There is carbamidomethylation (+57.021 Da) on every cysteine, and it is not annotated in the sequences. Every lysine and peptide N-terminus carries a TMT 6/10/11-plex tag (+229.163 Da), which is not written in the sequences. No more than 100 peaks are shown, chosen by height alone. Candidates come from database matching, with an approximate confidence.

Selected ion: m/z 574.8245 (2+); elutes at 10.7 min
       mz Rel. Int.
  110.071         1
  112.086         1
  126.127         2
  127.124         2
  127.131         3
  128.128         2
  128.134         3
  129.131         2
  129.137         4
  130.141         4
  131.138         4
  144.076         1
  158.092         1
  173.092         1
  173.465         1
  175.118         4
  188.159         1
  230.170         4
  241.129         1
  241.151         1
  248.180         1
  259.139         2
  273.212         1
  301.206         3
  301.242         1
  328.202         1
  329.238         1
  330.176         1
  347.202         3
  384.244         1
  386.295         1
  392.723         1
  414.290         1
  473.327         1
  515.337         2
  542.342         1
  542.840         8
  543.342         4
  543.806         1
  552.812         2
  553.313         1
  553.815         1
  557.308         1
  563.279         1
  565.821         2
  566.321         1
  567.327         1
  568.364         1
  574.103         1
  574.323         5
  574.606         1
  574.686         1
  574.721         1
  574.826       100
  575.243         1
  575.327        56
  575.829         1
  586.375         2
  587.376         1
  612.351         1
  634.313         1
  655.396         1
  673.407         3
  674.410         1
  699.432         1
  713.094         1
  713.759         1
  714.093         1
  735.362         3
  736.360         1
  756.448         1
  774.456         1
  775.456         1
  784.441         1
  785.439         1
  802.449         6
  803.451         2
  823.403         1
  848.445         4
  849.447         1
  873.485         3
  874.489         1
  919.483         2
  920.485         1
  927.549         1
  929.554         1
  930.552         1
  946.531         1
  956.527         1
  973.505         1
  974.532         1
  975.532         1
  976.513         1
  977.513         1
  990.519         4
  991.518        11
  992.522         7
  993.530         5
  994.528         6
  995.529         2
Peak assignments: prec++ at 574.826 | prec++ M+1 at 575.327 | b6 at 802.449 | tag reporter at 129.137 | tag reporter at 131.138 | tag reporter at 130.141 | intact tag at 230.170 | y1 at 175.118 | y8 at 848.445 | b7 at 873.485 | y3 at 347.202 | tag reporter at 127.131 | b1 at 301.206 | y7 at 735.362 | b5 at 673.407 | tag reporter at 128.134 | tag reporter at 126.127 | prec-H2O++ at 565.821 | tag reporter at 127.124 | tag reporter at 128.128 | b4 at 586.375 | tag reporter at 129.131 | b6 M+1 at 803.451 | b3 at 515.337 | y2-NH3 at 259.139 | b8 at 974.532 | b2 at 414.290 | prec-H2O++ M+1 at 566.321 | a1 at 273.212 | prec++ M+2 at 575.829 | y8 M+1 at 849.447 | b7 M+1 at 874.489 | y6 at 634.313 | a6 at 774.456 | y1-NH3 at 158.092 | y3-NH3 at 330.176 | b6-H2O at 784.441 | b5-H2O at 655.396 | b8 M+1 at 975.532 | y7 M+1 at 736.360 | y5 at 563.279 | b5 M+1 at 674.410 | a2 at 386.295 | b6-H2O M+1 at 785.439 | TA internal at 173.092 | b4-H2O at 568.364 | immonium R-NH3 at 112.086 | a6 M+1 at 775.456 | b8-H2O at 956.527 | b4 M+1 at 587.376
Best hit: ALTASEATR 0.99
Modified residues: only the fixed ones
Molecular formula: C45[13C]4H86N13[15N]O17
Precursor error: -4.8 ppm
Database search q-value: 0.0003
Protein: Putative lipid transfer protein (CTHT_0052550, G0SDP8)
Protein positions: 20-28
Protein's organism: Chaetomium thermophilum
Neutral mass: 1147.634 Da

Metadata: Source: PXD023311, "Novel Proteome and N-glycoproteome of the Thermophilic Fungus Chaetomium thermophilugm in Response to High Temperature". organism=Thermochaetoides thermophila. Experimental condition: strain: CGMCC 3.17990; material: mycelium; medium: CCM medium; time: 3 days growth; temperature: 30, 50 and 55 °C mixed in one TMT set; fraction: 17. The digest was prepared with trypsin. The fragmentation method was HCD, and the measurements were made on Q Exactive Plus.